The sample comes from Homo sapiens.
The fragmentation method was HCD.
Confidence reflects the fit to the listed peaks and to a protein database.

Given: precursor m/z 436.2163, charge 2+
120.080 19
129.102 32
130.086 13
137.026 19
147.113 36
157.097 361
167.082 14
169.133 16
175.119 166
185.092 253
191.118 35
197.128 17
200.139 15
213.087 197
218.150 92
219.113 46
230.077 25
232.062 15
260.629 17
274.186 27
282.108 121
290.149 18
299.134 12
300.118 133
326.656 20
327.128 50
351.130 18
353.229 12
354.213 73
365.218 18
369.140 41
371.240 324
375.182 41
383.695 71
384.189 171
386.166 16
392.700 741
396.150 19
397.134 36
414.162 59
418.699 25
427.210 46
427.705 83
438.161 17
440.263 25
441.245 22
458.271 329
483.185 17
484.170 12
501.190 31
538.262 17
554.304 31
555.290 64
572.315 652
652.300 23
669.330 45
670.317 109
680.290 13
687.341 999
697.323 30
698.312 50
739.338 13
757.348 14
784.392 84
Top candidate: SPDNSPVR [99%]
Formula: C35H58N12O14 | Error: -1.7 ppm | Bond coverage: 7 of 7 | Protein match: Twinfilin-2 (TWF2, Q6IBS0) | Neutral mass: 870.418 Da
Assignments: [(175.119, "y1+"), (274.186, "y2+"), (371.240, "y3+"), (458.271, "y4+"), (572.315, "y5+"), (687.341, "y6+"), (784.392, "y7+"), (392.700, "y7++"), (185.092, "b2+"), (300.118, "b3+"), (414.162, "b4+"), (501.190, "b5+"), (353.229, "y3-H2O+"), (354.213, "y3-NH3+"), (440.263, "y4-H2O+"), (441.245, "y4-NH3+"), (554.304, "y5-H2O+"), (555.290, "y5-NH3+"), (669.330, "y6-H2O+"), (670.317, "y6-NH3+"), (383.695, "y7-H2O++"), (384.189, "y7-NH3++"), (167.082, "b2-H2O+"), (282.108, "b3-H2O+"), (396.150, "b4-H2O+"), (397.134, "b4-NH3+"), (483.185, "b5-H2O+"), (484.170, "b5-NH3+"), (680.290, "b7-NH3+"), (157.097, "a2+"), (386.166, "a4+"), (427.210, "precursor-H2O++"), (427.705, "precursor-NH3++"), (169.133, "PV-CO internal"), (197.128, "PV internal"), (213.087, "PD internal"), (230.077, "DN internal"), (299.134, "NSP internal"), (327.128, "PDN internal")]